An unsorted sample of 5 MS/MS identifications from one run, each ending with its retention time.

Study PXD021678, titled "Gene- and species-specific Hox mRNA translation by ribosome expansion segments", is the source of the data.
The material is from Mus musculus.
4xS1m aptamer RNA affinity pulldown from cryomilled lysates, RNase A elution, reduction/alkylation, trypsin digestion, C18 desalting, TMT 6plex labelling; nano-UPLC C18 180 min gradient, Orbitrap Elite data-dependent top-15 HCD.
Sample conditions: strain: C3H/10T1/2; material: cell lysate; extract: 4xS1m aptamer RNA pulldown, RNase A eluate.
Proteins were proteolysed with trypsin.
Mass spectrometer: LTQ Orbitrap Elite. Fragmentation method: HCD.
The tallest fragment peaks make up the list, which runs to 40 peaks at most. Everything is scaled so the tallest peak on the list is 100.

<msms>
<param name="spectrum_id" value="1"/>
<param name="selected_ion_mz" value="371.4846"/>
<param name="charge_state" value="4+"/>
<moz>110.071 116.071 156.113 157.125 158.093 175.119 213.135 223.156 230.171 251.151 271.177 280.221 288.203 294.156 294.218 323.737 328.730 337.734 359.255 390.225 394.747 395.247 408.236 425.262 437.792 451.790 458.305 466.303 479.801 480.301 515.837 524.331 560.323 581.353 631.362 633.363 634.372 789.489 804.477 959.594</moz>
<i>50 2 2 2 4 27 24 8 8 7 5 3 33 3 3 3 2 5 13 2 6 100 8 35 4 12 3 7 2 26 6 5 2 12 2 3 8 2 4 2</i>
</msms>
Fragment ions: y1 175.12 | y2 288.20 | y3 425.26 | y3++ 213.14 | y4 524.33 | y5 581.35 | b1++ 294.22 | b2++ 337.73 | b3 789.49 | b3++ 395.25 | b4++ 451.79 | b5 959.59 | b5++ 480.30 | y1-NH3 158.09 | y2-NH3 271.18 | y3-NH3 408.24 | b2-H2O++ 328.73 | internal HL-CO 223.16 | internal HL 251.15 | internal GVH 294.16 | imm(H) 110.07 | tag ion 230.17
Rank 1: [TMT6plex]-K[TMT6plex]SDLGVHLR
Certainty: very strong
Elution time: 129.3 minutes

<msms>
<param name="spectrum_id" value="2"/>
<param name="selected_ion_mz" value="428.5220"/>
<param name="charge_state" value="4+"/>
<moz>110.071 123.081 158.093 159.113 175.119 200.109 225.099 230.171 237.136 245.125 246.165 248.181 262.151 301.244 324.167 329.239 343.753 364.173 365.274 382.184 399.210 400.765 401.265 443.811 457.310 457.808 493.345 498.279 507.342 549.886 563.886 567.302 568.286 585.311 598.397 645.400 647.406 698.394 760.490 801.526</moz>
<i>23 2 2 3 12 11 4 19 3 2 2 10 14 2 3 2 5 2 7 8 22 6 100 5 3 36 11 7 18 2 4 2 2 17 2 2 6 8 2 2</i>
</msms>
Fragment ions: y1 175.12 | y2 262.15 | y3 399.21 | y3++ 200.11 | y4 498.28 | y5 585.31 | y6 698.39 | b1 329.24 | b2++ 343.75 | b3 801.53 | b3++ 401.27 | b4++ 457.81 | b5++ 507.34 | b6++ 563.89 | y1-NH3 158.09 | y2-NH3 245.13 | y3-NH3 382.18 | y5-H2O 567.30 | y5-NH3 568.29 | b7-H2O++ 598.40 | a1 301.24 | internal HS 225.10 | internal VH 237.14 | internal SVH 324.17 | imm(H) 110.07 | tag ion 230.17
Rank 1: [TMT6plex]-VK[TMT6plex]DLVLSVHSR
Certainty: very strong
Elution time: 146.1 minutes

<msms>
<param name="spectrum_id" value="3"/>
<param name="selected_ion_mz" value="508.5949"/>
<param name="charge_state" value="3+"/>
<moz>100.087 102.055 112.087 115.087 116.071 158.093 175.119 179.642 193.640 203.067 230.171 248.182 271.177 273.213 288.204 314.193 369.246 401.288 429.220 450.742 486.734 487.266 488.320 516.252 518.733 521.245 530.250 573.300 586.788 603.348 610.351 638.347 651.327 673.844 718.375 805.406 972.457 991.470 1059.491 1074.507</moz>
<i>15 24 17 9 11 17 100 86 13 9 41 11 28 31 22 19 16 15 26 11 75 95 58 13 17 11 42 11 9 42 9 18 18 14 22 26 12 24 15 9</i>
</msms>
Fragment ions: y1 175.12 | y2 288.20 | y3 401.29 | y4 488.32 | y5 603.35 | y6 718.38 | y7 805.41 | y9 991.47 | b1++ 193.64 | b7++ 518.73 | y1-NH3 158.09 | y2-NH3 271.18 | y10-CH4SO 1074.51 | b3-NH3 573.30 | b7-CH4SO 972.46 | b8-CH4SO 1059.49 | parent-CH4SO+++ 487.27 | imm(E) 102.06 | imm(R-NH3) 112.09 | tag ion 230.17
Rank 1: [TMT6plex]-RM[Oxidation]GESDDSILR
Certainty: very strong
Elution time: 117.0 minutes

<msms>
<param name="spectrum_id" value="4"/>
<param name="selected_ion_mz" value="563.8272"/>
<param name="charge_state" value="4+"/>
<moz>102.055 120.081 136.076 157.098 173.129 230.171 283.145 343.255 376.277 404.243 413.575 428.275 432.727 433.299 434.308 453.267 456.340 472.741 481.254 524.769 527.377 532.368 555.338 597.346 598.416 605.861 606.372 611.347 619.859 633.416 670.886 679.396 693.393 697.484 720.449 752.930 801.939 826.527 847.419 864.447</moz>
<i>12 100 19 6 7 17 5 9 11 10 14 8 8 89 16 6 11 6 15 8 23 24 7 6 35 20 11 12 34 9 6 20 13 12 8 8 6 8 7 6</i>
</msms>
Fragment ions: y1 376.28 | y2 433.30 | y3 532.37 | y4 633.42 | y5 720.45 | b1 343.26 | b7++ 555.34 | b8++ 619.86 | b8+++ 413.58 | b9++ 693.39 | b8-NH3++ 611.35 | internal VG 157.10 | imm(E) 102.06 | imm(F) 120.08 | tag ion 230.17
Rank 1: [TMT6plex]-IRPRDLEEFFSTVGK[TMT6plex]
Certainty: very strong
Likely interfering peptide: [TMT6plex]-LLAAVEAFYSPPSHDRPR (4+, m/z 564.56): y3 428.28 | b2 456.34 | b3 527.38 | b4 598.42 | b5 697.48 | b6 826.53 | y7 864.45
Elution time: 186.3 minutes

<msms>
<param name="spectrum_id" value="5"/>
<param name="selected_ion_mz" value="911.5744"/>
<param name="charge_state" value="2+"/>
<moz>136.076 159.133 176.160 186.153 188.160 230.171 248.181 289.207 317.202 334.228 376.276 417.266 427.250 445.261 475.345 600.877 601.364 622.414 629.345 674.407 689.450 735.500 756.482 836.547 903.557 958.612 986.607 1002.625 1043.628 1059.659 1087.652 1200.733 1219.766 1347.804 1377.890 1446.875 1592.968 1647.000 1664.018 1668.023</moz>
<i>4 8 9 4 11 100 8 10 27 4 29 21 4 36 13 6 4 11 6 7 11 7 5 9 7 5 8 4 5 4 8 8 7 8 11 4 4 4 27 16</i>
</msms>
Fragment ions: y1 376.28 | y2 475.35 | y3 622.41 | y4 735.50 | y5 836.55 | y8 1377.89 | y8++ 689.45 | b1 317.20 | b2 445.26 | b4 629.35 | b5 986.61 | b6 1087.65 | b7 1200.73 | b7++ 600.88 | b8 1347.80 | b8++ 674.41 | b9 1446.88 | b2-H2O 427.25 | a1 289.21 | a2 417.27 | a5 958.61 | a6 1059.66 | internal PSK[TMT6plex]TL 756.48 | internal PSK[TMT6plex]TLF 903.56 | tag ion 230.17
Rank 1: [TMT6plex]-SQPSK[TMT6plex]TLFVK[TMT6plex]
Certainty: very strong
Elution time: 144.3 minutes